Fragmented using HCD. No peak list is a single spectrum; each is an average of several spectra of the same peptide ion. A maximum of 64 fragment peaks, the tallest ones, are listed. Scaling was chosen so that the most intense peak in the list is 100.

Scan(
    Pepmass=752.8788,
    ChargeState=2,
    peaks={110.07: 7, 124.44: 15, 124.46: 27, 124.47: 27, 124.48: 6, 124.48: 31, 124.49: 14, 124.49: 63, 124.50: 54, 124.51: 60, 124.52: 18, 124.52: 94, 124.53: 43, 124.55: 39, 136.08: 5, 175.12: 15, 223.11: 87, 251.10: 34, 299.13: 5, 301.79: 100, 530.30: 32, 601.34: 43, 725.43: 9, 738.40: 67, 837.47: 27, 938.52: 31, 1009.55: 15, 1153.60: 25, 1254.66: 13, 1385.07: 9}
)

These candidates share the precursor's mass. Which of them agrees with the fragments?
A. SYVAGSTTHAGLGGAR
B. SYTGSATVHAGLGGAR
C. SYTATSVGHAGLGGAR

B, i.e. SYTGSATVHAGLGGAR.

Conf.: 0.99
Fragment assignments: 223.11 = a2; 738.40 = y8; 601.34 = y7; 251.10 = b2; 530.30 = y6; 938.52 = y10; 837.47 = y9; 1153.60 = y13; 175.12 = y1; 1009.55 = y11; 1254.66 = y14; 110.07 = H immonium; 136.08 = Y immonium